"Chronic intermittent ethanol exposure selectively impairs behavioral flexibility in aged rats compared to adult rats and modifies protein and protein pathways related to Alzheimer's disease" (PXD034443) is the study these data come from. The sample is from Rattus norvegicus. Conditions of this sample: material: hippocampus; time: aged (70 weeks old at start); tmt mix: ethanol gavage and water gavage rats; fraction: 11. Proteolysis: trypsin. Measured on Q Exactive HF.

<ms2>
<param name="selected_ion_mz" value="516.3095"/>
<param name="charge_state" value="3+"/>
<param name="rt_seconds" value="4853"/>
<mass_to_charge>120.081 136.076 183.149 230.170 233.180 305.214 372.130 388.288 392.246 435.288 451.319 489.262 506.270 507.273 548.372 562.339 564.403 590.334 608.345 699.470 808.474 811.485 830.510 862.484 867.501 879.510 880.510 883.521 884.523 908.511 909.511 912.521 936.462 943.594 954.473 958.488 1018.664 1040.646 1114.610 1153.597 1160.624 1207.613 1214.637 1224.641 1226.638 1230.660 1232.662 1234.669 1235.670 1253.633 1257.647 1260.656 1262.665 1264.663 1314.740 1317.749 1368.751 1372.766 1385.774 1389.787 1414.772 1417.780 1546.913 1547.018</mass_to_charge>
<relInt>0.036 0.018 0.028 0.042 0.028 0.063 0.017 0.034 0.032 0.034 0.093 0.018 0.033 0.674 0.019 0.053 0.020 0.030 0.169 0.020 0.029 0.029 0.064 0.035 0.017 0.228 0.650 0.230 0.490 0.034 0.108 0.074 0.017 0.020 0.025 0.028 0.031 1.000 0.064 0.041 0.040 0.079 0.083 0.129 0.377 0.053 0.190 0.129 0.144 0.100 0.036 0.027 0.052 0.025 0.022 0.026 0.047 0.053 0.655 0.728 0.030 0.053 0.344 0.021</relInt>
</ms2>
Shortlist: unknown
Observed mass: 1545.907 Da